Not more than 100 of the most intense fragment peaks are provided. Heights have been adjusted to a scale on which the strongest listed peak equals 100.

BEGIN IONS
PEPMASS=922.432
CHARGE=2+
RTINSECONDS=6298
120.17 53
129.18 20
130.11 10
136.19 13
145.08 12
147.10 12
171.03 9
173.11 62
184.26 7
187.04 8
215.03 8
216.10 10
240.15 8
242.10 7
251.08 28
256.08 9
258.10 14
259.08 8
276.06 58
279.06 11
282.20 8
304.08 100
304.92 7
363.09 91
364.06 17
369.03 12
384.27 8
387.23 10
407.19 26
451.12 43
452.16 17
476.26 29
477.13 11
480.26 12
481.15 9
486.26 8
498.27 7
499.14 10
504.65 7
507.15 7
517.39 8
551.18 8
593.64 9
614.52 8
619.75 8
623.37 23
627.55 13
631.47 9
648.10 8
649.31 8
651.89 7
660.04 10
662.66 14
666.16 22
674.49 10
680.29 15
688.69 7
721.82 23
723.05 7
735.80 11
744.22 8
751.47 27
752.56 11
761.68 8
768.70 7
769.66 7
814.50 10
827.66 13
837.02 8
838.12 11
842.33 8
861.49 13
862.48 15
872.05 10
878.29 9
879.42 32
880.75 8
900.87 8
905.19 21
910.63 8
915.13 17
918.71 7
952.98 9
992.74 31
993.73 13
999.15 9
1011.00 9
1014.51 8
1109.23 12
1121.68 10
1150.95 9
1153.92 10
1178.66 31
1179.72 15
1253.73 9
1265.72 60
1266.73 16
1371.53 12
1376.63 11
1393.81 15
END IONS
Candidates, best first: {"[Carbamyl]-EMFQSGELQQFLSEK": "90%"}
Modifications: carbamylation on the N-terminus
Elemental formula: C80H122N20O28S
Monoisotopic mass: 1842.8458 Da
Bonds covered: 13 of 14
Order not fixed by the main ion series: S13-E14
Annotation:
* 147.10 = y1
* 363.09 = y3
* 476.26 = y4
* 623.37 = y5
* 751.47 = y6
* 879.42 = y7
* 992.74 = y8
* 1121.68 = y9
* 1178.66 = y10
* 1265.72 = y11
* 1393.81 = y12
* 173.11 = b1
* 304.08 = b2
* 451.12 = b3
* 666.16 = b5
* 129.18 = y1-18
* 258.10 = y2-18
* 861.49 = y7-18
* 862.48 = y7-17
* 145.08 = a1
* 551.18 = a4
* 276.06 = y2 or a2
* 120.17 = imm. F
* 364.06 = y3 iso1
* 452.16 = b3 iso1
* 477.13 = y4 iso1
* 752.56 = y6 iso1
* 993.73 = y8 iso1
* 1179.72 = y10 iso1
* 1266.73 = y11 iso1

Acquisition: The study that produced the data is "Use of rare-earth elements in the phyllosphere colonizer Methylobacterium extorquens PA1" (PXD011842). The sample was obtained from Methylorubrum extorquens PA1. Recorded for this sample: strain: PA1; material: bacterial cells. Digestion enzyme: trypsin. The mass spectrometer used was Orbitrap Fusion, with HCD as the fragmentation method. Fragment masses are of low resolution, good to about 0.5 m/z.